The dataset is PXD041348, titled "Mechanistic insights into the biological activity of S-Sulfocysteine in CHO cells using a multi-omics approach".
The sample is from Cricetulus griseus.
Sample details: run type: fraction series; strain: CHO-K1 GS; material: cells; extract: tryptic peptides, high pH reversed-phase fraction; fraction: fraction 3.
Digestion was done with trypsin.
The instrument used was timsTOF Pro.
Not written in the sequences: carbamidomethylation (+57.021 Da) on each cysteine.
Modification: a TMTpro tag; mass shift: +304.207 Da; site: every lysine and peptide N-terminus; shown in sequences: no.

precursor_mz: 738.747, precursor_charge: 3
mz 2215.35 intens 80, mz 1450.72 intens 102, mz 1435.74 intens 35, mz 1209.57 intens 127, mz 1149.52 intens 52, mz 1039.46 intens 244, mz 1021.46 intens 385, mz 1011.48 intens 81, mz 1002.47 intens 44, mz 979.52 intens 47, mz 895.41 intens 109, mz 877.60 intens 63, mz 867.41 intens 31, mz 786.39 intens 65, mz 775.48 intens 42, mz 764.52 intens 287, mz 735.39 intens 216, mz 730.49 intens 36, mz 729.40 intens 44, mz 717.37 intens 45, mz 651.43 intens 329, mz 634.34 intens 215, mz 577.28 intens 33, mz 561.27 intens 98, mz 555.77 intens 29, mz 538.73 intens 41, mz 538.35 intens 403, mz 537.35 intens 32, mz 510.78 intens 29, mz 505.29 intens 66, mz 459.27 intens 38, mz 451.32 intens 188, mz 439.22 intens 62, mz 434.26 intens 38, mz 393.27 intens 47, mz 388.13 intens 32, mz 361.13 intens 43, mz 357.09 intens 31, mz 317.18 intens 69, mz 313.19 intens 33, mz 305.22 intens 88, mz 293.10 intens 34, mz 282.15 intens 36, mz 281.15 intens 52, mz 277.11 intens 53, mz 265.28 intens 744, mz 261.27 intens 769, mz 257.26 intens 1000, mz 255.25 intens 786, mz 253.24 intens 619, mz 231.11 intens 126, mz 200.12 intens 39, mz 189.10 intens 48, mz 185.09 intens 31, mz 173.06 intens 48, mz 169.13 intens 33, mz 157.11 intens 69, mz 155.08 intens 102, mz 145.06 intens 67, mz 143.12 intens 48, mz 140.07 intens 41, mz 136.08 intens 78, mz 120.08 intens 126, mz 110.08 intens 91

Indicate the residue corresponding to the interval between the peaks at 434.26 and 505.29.
The residue matching the gap of 71.03 is alanine (A), residue mass 71.04.

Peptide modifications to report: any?
No reportable modification.

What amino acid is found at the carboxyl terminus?
Lysine, symbol K.

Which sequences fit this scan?
EAETCGSVAQLLLSK
How sure: firm

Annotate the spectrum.
434.26 → b1
451.32 → y1
505.29 → b2
538.35 → y2
634.34 → b3
651.43 → y3
717.37 → b4-H2O
735.39 → b4
764.52 → y4
877.60 → y5
895.41 → b5
1011.48 → a7
1021.46 → b7-H2O
1039.46 → b7
1209.57 → b9
1450.72 → b11

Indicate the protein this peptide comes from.
Lysine-specific demethylase 5A (Kdm5a, A0A9J7K0D8), residues 790 to 804; the same sequence is also encoded elsewhere (other genes: 1).

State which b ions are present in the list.
b1, b2, b3, b4, b5, b7, b9 and b11.